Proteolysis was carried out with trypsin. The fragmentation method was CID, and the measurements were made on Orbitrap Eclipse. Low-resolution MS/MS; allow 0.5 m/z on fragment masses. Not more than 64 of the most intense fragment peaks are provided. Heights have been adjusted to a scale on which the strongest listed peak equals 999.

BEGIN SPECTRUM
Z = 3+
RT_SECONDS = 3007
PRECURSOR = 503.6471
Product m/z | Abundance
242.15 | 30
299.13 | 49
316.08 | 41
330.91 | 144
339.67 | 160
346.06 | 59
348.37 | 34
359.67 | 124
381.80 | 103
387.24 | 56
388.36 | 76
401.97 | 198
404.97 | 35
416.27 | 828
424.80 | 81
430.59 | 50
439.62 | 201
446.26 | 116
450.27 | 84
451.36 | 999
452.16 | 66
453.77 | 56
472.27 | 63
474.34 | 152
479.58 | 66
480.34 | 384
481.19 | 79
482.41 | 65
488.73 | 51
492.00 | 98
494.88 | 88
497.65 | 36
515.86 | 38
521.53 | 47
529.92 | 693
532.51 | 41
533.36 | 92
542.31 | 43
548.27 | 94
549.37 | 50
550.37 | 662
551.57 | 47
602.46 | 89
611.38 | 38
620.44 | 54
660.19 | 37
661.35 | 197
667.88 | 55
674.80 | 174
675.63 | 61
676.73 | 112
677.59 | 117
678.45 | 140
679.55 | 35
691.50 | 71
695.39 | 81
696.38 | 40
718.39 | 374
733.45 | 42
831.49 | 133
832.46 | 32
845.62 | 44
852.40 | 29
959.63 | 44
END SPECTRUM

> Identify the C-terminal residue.
Lysine, symbol K.

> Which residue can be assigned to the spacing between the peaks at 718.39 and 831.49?
The difference is 113.10, which corresponds to leucine or isoleucine (L/I), residue mass 113.08.

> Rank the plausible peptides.
1. (tmtpro)-EVQGLQVK(tmtpro) 0.99

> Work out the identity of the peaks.
- y1, 451.36
- y2, 550.37
- y3, 678.45
- y3^2, 339.67
- y5^2, 424.80
- y6^2, 488.73
- b2, 533.36
- b3, 661.35
- b4, 718.39
- b4^2, 359.67
- b5, 831.49
- b5^2, 416.27
- b6^2, 480.34
- b7^2, 529.92
- y1 13C, 452.16
- y3 13C, 679.55
- b5 13C, 832.46

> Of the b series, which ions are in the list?
b2, b3, b4, b5, b6 and b7.